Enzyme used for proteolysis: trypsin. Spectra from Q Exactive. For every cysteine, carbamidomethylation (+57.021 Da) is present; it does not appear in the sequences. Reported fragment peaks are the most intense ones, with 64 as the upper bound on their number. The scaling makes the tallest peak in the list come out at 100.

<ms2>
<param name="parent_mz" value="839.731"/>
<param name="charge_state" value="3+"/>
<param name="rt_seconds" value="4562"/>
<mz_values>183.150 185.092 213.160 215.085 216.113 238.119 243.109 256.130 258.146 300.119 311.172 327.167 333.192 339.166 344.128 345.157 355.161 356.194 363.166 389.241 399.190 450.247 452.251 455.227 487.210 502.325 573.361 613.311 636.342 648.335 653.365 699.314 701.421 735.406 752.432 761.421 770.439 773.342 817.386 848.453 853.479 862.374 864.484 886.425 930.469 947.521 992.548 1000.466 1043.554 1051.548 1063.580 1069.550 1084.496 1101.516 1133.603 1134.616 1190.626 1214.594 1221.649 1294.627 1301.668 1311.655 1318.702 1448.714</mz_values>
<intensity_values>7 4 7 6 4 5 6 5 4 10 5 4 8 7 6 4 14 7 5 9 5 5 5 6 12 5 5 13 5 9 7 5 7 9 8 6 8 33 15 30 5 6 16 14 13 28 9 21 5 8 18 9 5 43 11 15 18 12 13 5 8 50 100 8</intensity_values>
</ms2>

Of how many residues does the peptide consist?
21 residues.

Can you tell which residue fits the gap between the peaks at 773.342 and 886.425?
The residue mass of leucine or isoleucine (L/I) is 113.084, which matches the gap of 113.083.

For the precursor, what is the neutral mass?
Applying (m/z − 1.00728) × 3 yields 2516.171 Da.

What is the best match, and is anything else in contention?
GWTPEQICAYPITNLCYAFGR
Estimated confidence: 0.99
Also possible: none

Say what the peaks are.
216.11 = a2 | 345.16 = b3 | 355.16 = int. PEQ | 450.25 = y4 | 613.31 = y5 | 699.31 = b6 | 773.34 = y6 | 886.43 = y7 | 1000.47 = y8 | 1084.50 = y9-NH3 | 1101.52 = y9 | 1214.59 = y10 | 1294.63 = y11-NH3 | 1311.66 = y11
Probably mixed in: QNILTTVTDTLPSAAQYQAILEK, 3+, precursor 840.12. Ions: 243.11 = b2 | 356.19 = b3 | 389.24 = y3 | 502.33 = y4 | 573.36 = y5 | 701.42 = y6 | 770.44 = b7 | 864.48 = y7 | 992.55 = y8 | 1063.58 = y9 | 1134.62 = y10 | 1221.65 = y11 | 1318.70 = y12